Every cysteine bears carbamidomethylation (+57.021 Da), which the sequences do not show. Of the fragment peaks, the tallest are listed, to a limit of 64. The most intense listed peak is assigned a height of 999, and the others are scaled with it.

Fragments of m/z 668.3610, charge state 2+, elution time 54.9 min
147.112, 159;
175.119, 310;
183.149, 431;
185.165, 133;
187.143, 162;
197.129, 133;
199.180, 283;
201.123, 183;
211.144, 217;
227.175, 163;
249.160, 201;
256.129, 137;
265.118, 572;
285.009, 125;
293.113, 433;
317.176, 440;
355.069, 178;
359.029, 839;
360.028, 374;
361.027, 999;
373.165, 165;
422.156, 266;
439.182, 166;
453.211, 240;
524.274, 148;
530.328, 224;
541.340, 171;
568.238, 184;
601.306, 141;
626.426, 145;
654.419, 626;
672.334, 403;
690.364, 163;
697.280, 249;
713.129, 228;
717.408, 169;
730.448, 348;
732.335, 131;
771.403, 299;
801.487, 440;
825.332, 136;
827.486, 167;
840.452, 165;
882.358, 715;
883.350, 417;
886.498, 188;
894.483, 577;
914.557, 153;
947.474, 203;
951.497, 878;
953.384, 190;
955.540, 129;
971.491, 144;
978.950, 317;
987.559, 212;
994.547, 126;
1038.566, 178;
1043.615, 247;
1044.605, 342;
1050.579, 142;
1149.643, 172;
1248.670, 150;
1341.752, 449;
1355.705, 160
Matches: {"YEELASIGNVIK": 0.99}
Calculated mass: 1334.7082 Da
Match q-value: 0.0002
Source protein: Heat shock protein homolog SSE1 (MSI3, Q96VB9)
Location: 631-642
Taxon: Candida albicans
Observed mass: 1334.707 Da
Explained peaks: 147.11 -> y1, 530.33 -> y5, 730.45 -> y7, 801.49 -> y8, 914.56 -> y9, 1043.62 -> y10, 293.11 -> b2, 422.16 -> b3, 265.12 -> a2

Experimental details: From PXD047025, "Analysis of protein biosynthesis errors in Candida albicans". Source species: Candida albicans. The sample: strain: T0; genotype: wild type; material: cells; medium: YPD; time: exponential phase (OD 1.0-1.5). Proteolytic enzyme: trypsin. Run on Q Exactive.